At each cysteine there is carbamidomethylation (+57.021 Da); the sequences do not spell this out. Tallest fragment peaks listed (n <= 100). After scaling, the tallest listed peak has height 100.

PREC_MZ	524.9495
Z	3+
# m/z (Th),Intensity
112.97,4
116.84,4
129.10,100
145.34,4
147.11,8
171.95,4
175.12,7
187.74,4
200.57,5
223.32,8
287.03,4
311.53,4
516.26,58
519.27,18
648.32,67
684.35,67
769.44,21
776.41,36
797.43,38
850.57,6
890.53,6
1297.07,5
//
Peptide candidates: {"RVMEPALKEMNVR": 0.99}
PTMs: none; Theoretical neutral mass: 1571.8276 Da; Precursor error: -0.6 ppm; Intensity explained: 65%; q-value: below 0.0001; Source protein: Phosphoribosylamine--glycine ligase (purD, A0A060HHQ0); Organism: Nitrososphaera viennensis
Fragment matches: [(648.32, "y5"), (684.35, "b6"), (516.26, "b4"), (797.43, "b7"), (776.41, "y6"), (769.44, "a7"), (519.27, "y4"), (175.12, "y1")]

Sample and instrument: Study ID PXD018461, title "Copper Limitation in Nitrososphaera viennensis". The biological source of the sample is Nitrososphaera viennensis EN76. Sample conditions: strain: EN76; material: cells; treatment: copper limitation (TETA chelator); time: 13 days; extract: TRIzol protein extract. Proteins were proteolysed with trypsin. Measurements were performed with Q Exactive Plus as the instrument. Processing: isotope clusters collapsed and converted to charge 1; other peaks left as measured.